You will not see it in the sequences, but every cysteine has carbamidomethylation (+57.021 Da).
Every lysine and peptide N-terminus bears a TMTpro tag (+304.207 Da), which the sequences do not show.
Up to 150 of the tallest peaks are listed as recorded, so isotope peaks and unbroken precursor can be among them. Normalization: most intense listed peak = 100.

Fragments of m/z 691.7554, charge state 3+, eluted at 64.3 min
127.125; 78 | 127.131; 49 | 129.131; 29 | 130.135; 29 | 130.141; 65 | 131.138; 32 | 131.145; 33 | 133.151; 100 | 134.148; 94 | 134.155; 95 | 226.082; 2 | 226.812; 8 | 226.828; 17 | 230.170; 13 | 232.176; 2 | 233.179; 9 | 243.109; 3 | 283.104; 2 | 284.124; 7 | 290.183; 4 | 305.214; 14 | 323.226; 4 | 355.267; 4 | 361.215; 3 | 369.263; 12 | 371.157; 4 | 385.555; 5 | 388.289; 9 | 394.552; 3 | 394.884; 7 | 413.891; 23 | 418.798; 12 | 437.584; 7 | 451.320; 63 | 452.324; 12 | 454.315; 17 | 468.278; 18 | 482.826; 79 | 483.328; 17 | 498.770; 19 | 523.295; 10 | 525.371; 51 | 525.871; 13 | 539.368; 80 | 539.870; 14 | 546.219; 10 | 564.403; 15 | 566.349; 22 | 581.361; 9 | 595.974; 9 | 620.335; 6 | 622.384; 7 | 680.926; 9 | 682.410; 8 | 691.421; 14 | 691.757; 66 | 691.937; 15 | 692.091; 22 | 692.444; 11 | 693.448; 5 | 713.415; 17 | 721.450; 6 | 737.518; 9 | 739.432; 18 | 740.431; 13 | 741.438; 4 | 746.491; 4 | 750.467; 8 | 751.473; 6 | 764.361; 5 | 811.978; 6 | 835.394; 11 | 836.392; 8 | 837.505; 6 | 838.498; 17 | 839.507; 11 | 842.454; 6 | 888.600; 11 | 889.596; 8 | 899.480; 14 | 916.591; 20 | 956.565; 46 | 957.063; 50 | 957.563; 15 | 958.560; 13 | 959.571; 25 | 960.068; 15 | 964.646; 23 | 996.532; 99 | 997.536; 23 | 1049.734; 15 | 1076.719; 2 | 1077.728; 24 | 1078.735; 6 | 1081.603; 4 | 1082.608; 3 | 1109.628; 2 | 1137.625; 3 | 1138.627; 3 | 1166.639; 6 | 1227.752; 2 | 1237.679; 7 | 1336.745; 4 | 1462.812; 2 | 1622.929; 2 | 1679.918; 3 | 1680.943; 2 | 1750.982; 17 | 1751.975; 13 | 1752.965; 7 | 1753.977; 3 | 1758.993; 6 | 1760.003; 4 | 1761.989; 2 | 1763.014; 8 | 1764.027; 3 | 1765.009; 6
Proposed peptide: KVAGIPGEFDK [99%]
Mods: only the fixed ones | Theoretical neutral mass: 2072.2452 Da | Mass error: -0.4 ppm | Explained intensity: 64% | Bonds covered: 10 of 10 | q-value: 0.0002 | Observed mass: 2072.244 Da | Residues the ladder does not order: none
Ion assignments: 127.125 = reporter ion | 127.131 = reporter ion | 129.131 = reporter ion | 130.135 = reporter ion | 130.141 = reporter ion | 131.138 = reporter ion | 131.145 = reporter ion | 133.151 = reporter ion | 134.148 = reporter ion | 134.155 = reporter ion | 284.124 = int. PGE | 305.214 = whole tag | 369.263 = b1++ | 418.798 = b2++ | 451.320 = y1 | 452.324 = y1 13C | 454.315 = b3++ | 482.826 = b4++ | 483.328 = b4++ 13C | 498.770 = y6++ | 539.368 = b5++ | 539.870 = b5++ 13C | 546.219 = int. PGEFD | 566.349 = y2 | 680.926 = b8++ | 691.757 = parent+++ | 692.091 = parent+++ 13C | 713.415 = y3 | 737.518 = b1 | 811.978 = b10++ | 842.454 = y4 | 899.480 = y5 | 964.646 = b4 | 996.532 = y6 | 997.536 = y6 13C | 1049.734 = a5 | 1077.728 = b5 | 1078.735 = b5 13C | 1166.639 = y8 | 1237.679 = y9 | 1336.745 = y10 | 1622.929 = b10
Looks chimeric with: YLTGVNQGPSGELK [z=3] - 564.403 = y2 | 581.361 = b2 | 682.410 = b3 | 693.448 = y3 | 739.432 = b4 | 750.467 = y4 | 837.505 = y5 | 838.498 = b5 | 1137.625 = b8

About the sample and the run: Digestion protease: trypsin. Instrument = Orbitrap Fusion Lumos.